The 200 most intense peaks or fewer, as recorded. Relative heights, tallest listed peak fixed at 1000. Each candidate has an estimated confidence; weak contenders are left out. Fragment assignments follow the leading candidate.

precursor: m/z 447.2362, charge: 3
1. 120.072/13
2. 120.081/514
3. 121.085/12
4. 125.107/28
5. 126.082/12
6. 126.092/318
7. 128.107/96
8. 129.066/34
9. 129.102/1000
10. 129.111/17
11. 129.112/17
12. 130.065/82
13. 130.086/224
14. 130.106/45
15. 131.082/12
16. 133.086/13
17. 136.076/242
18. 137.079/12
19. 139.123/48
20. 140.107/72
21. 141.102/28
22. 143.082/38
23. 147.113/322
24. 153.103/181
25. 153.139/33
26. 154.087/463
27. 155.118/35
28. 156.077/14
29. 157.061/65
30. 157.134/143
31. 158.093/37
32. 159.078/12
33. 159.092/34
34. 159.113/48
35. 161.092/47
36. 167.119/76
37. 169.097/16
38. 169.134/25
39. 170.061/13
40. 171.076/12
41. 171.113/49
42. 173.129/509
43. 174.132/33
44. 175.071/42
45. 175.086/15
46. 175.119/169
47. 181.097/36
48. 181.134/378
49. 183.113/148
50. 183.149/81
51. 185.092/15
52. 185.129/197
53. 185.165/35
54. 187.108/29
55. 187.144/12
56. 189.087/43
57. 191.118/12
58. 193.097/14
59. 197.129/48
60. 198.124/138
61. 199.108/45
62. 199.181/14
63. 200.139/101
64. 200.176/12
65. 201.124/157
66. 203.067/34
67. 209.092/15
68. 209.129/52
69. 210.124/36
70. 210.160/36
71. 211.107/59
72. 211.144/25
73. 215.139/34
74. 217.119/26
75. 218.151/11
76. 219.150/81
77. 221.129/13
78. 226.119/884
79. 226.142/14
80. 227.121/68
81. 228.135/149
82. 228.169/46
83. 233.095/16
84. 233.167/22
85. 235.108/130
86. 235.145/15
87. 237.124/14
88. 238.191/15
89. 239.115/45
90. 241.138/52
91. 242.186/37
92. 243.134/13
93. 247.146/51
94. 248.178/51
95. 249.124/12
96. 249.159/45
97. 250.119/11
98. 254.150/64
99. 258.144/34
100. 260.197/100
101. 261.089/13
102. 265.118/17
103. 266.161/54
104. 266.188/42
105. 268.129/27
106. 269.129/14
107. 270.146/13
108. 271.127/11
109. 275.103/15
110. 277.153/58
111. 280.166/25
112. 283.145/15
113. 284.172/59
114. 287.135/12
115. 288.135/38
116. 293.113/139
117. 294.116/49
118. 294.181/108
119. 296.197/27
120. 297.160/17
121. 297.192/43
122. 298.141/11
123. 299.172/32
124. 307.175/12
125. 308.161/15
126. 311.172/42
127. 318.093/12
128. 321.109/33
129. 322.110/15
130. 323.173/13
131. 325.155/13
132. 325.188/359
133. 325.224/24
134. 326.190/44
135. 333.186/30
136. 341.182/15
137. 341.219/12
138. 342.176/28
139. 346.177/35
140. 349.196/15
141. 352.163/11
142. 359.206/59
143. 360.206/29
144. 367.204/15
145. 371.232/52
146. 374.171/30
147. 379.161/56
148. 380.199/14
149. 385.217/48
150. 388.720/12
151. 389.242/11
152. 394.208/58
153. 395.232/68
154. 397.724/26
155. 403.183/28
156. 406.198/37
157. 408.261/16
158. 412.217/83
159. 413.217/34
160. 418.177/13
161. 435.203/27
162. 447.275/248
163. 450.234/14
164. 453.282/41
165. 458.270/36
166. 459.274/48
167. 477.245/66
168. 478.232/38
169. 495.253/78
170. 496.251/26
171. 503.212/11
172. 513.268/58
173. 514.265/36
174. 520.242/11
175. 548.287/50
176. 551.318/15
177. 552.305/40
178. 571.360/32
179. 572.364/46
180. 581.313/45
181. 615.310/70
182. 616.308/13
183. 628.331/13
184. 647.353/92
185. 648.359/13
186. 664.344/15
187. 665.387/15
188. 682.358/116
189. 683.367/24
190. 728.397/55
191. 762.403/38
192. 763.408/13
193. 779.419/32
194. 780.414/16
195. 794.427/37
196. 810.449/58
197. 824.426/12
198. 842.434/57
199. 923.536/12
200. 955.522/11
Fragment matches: 120.081 [imm(F)]; 121.085 [imm(F) isotope]; 129.102 [y1-H2O]; 130.086 [y1-NH3]; 147.113 [y1]; 159.092 [imm(W)]; 159.113 [a2]; 169.097 [b2-H2O]; 187.108 [b2]; 277.153 [y2-NH3]; 294.181 [y2]; 380.199 [b7^2+]; 395.232 [y3]; 581.313 [y4]; 664.344 [y5-H2O]; 682.358 [y5]; 683.367 [y5 isotope]; 810.449 [y6]; 923.536 [y7]
Sequence: VSDDLKTWTFK
Conf.: highly likely
Calculated mass: 1338.6820 Da | Mass error: +3.6 ppm | Matched intensity: 21% | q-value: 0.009 | From protein: Peptide ABC transporter, peptide-binding protein OppA (oppA, Q73NT1) | Location: 87-97 | Taxon: Treponema denticola | Precursor neutral mass: 1338.687 Da | Order not shown by the fragments: V1-S2
Probable second peptide in the scan: SIIALNLTETHK [z=3] - 201.124 [b2]; 284.172 [y2]; 385.217 [y3]; 514.265 [y4]; 615.310 [y5]; 728.397 [y6]; 842.434 [y7]; 955.522 [y8]

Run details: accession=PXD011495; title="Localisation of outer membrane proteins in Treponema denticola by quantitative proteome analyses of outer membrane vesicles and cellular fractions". Sample from Treponema denticola ATCC 35405. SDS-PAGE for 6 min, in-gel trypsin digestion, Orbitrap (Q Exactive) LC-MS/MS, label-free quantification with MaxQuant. Experimental condition: strain: ATCC 35405. The sample was digested using trypsin. MS/MS on Q Exactive, fragmentation by HCD.